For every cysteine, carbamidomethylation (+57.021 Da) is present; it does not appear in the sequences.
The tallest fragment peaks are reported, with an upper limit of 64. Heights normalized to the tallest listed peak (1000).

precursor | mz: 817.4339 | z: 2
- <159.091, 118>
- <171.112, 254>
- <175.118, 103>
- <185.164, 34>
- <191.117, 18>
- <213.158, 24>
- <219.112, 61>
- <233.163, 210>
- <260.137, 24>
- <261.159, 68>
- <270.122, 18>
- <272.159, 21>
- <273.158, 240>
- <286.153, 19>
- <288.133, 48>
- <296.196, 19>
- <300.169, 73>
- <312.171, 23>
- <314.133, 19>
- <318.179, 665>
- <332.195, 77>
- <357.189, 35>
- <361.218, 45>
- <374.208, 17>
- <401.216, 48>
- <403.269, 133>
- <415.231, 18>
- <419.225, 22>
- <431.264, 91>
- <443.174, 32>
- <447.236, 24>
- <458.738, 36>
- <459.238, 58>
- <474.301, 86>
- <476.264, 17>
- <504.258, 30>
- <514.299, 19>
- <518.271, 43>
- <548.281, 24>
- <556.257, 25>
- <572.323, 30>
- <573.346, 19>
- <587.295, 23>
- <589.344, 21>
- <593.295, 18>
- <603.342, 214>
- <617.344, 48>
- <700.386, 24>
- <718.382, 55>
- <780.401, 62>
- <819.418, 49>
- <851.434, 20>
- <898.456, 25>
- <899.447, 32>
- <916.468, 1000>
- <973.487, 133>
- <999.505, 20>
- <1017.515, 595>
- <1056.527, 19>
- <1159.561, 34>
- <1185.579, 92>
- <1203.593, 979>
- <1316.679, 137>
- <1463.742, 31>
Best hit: VAFIWTPTDELSVR (99%)
Mods: none | Chemical formula: C76H116N18O22 | Theoretical neutral mass: 1632.8512 Da | Error: +1.3 ppm | Intensity explained: 86% | Cleavages seen: 10 of 13 | Order taken from the database: V1-A2, T8-D9, S12-V13
Matched peaks:
- <159.091, 118> (imm. W)
- <171.112, 254> (b2)
- <175.118, 103> (y1)
- <185.164, 34> (n/a)
- <191.117, 18> (AF-CO internal)
- <213.158, 24> (n/a)
- <219.112, 61> (AF internal)
- <233.163, 210> (FI-CO internal)
- <260.137, 24> (WT-CO internal)
- <261.159, 68> (FI internal)
- <270.122, 18> (WT-H2O internal)
- <272.159, 21> (n/a)
- <273.158, 240> (n/a)
- <286.153, 19> (n/a)
- <288.133, 48> (WT internal)
- <296.196, 19> (n/a)
- <300.169, 73> (b3-H2O)
- <312.171, 23> (n/a)
- <314.133, 19> (PTD internal)
- <318.179, 665> (b3)
- <332.195, 77> (AFI internal)
- <357.189, 35> (n/a)
- <361.218, 45> (y3)
- <374.208, 17> (n/a)
- <401.216, 48> (IWT internal)
- <403.269, 133> (a4)
- <415.231, 18> (n/a)
- <419.225, 22> (n/a)
- <431.264, 91> (b4)
- <443.174, 32> (PTDE internal)
- <447.236, 24> (FIW internal)
- <458.738, 36> (y8 2+)
- <459.238, 58> (n/a)
- <474.301, 86> (y4)
- <476.264, 17> (n/a)
- <504.258, 30> (n/a)
- <514.299, 19> (n/a)
- <518.271, 43> (AFIW internal)
- <548.281, 24> (FIWT internal)
- <556.257, 25> (PTDEL internal)
- <572.323, 30> (n/a)
- <573.346, 19> (n/a)
- <587.295, 23> (n/a)
- <589.344, 21> (a5)
- <593.295, 18> (y10-H2O 2+)
- <603.342, 214> (y5)
- <617.344, 48> (b5)
- <700.386, 24> (n/a)
- <718.382, 55> (b6)
- <780.401, 62> (n/a)
- <819.418, 49> (y7)
- <851.434, 20> (n/a)
- <898.456, 25> (y8-H2O)
- <899.447, 32> (y8-NH3)
- <916.468, 1000> (y8)
- <973.487, 133> (n/a)
- <999.505, 20> (y9-H2O)
- <1017.515, 595> (y9)
- <1056.527, 19> (n/a)
- <1159.561, 34> (n/a)
- <1185.579, 92> (y10-H2O)
- <1203.593, 979> (y10)
- <1316.679, 137> (y11)
- <1463.742, 31> (y12)

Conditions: Protease: trypsin. These spectra were measured on Q Exactive.